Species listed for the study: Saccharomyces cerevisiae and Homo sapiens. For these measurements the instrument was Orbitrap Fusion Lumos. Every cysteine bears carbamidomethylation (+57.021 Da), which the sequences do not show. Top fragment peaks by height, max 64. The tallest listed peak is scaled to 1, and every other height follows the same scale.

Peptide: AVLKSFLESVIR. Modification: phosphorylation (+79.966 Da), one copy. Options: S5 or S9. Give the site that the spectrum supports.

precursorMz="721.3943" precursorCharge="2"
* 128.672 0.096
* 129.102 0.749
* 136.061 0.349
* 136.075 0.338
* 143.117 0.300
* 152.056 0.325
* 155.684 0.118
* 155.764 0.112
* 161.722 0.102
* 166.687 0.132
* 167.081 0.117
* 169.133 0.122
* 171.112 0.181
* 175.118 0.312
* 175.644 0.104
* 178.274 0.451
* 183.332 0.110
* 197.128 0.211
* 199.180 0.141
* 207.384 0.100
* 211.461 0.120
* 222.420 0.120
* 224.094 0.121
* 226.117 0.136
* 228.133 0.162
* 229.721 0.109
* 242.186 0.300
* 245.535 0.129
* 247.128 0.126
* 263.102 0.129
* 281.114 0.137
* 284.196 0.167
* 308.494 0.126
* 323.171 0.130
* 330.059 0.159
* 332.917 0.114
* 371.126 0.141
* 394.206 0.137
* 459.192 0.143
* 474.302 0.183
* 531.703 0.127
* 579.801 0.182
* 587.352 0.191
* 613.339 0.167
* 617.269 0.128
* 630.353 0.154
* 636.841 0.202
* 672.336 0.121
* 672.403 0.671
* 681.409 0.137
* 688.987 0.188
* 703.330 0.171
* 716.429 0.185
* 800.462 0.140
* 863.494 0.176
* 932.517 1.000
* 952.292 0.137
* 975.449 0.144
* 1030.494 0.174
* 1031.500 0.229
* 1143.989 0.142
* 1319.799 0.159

S5, not S9, is consistent with y_4+ at 474.302, y_6+ at 716.429 and y_7+ at 863.494. The modification is located at S5, i.e. AVLKS[+79.9663]FLESVIR.

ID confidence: high
Peak labels: 175.12 is y_1+, 474.30 is y_4+, 716.43 is y_6+, 863.49 is y_7+, 1030.49 is y_8+, 579.80 is y_9++, 171.11 is b_2+, 284.20 is b_3+, 932.52 is y_8-H3PO4+, 587.35 is y_10-H3PO4++, 143.12 is a_2+, 672.40 is precursor-H3PO4++